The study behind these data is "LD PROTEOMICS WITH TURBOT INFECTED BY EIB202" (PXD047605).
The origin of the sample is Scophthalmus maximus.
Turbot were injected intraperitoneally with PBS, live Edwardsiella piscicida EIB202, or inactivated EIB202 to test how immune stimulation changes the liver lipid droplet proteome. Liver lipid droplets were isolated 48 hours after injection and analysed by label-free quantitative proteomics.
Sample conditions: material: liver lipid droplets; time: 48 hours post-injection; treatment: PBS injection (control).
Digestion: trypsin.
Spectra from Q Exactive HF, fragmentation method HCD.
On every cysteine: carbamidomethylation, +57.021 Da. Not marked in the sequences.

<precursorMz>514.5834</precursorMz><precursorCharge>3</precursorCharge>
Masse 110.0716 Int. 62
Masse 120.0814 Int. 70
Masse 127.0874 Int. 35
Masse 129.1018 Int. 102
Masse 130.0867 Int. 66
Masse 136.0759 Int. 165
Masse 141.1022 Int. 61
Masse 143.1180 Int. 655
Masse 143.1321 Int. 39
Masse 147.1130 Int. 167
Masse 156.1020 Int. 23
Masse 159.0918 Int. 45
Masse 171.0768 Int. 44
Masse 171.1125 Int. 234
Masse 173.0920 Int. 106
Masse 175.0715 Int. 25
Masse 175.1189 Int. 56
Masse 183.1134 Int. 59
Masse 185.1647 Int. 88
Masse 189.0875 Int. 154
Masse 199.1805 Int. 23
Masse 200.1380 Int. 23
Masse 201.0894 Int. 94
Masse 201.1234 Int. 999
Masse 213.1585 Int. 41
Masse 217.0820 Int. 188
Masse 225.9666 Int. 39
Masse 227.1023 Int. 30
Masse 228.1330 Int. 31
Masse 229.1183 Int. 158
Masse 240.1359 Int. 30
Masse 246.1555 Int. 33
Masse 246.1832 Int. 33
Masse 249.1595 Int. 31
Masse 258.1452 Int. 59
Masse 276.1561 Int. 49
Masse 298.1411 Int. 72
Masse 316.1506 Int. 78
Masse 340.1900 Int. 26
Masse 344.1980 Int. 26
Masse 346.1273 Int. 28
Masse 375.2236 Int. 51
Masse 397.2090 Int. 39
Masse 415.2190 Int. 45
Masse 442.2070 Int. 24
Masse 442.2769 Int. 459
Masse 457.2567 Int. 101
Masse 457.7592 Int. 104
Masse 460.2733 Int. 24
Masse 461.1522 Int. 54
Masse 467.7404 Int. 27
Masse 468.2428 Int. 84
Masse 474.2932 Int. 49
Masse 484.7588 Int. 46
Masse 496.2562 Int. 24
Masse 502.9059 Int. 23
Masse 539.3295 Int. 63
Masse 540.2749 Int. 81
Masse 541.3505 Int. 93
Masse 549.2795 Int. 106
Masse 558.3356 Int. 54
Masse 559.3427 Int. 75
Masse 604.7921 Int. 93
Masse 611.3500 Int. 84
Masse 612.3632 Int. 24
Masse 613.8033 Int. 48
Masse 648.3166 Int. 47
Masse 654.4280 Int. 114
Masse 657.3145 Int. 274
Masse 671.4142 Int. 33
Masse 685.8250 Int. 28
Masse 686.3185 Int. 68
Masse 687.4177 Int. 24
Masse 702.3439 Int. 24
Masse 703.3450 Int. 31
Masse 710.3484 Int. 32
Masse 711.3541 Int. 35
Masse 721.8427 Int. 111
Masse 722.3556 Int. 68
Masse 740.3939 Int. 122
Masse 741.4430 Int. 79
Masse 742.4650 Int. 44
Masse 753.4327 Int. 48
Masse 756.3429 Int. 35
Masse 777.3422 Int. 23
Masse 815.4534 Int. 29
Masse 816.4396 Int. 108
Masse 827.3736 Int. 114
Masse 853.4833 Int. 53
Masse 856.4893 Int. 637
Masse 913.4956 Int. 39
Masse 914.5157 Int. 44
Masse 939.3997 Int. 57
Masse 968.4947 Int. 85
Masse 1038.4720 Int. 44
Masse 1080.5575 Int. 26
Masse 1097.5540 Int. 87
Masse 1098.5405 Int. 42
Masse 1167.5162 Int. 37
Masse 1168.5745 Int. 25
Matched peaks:
ion	m/z
imm H	110.07
y1-H2O	129.10
y1-NH3	130.09
y1	147.11
a2	201.12
b2	229.12
y2-H2O	258.15
y2	276.16
b3-H2O	298.14
b3	316.15
internal SEE	346.13
y3	375.22
internal SEED	461.15
y4	474.29
y8++	484.76
y9-H2O++	540.27
y9++	549.28
y10-H2O++	604.79
y5	611.35
y10++	613.80
y11-H2O++	648.32
y11++	657.31
y6	740.39
y7	853.48
y9	1097.55
b10	1167.52
ID: DLSEEDIEHVVEK
Confidence: high
Modifications: none | Elemental formula: C65H104N16O27 | Theoretical neutral mass: 1540.7257 Da | Precursor mass error: +1.7 ppm | Backbone bonds with an ion: 11 of 12 | Neutral mass: 1540.728 Da | Stretches of unproven order: D1-L2
Apparently also in the isolation window: AVDSLVPIGR (2+), giving b2 171.11, y1 175.12, y4 442.28, y5 541.35, y6 654.43, y8 856.49